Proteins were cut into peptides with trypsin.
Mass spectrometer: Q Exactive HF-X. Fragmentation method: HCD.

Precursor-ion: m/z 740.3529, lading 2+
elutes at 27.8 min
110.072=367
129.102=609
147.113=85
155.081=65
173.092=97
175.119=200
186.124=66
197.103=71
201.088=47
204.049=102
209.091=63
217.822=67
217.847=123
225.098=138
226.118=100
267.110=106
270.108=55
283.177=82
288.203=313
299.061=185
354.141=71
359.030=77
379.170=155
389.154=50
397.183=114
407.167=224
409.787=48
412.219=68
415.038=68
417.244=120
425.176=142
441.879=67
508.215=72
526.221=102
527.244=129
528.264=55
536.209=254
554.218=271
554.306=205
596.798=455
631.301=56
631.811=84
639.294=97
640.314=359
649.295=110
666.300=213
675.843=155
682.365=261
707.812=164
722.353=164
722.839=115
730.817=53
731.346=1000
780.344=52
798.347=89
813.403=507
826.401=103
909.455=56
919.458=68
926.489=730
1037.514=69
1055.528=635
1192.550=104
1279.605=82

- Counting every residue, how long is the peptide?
  12 amino acid residues.

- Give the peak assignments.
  [(175.119, "y_1+ +R"), (288.203, "y_2+ +L"), (417.244, "y_3+ +E"), (554.306, "y_4+ +H"), (682.365, "y_5+ +Q"), (813.403, "y_6+ +M"), (926.489, "y_7+ +L"), (1055.528, "y_8+ +E"), (528.264, "y_8++"), (596.798, "y_9++ +H"), (1279.605, "y_10+ +S"), (640.314, "y_10++"), (675.843, "y_11++ +A"), (201.088, "b_2+ +EA"), (425.176, "b_4+ +SH"), (554.218, "b_5+ +E"), (798.347, "b_7+ +LM"), (909.455, "y_7-NH3+"), (1037.514, "y_8-H2O+"), (631.301, "y_10-H2O++"), (631.811, "y_10-NH3++"), (270.108, "b_3-H2O+"), (407.167, "b_4-H2O+"), (536.209, "b_5-H2O+"), (649.295, "b_6-H2O+"), (780.344, "b_7-H2O+"), (173.092, "a_2+"), (397.183, "a_4+"), (731.346, "parent-H2O++"), (197.103, "int(SH-CO)"), (225.098, "int(SH)"), (267.110, "int(HE)"), (354.141, "int(SHE)"), (110.072, "imm H")]

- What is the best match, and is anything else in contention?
  EASHELMQHELR (99%)

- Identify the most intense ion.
  The ion at m/z 731.346 is parent-H2O++, corresponding to the whole peptide after loss of water.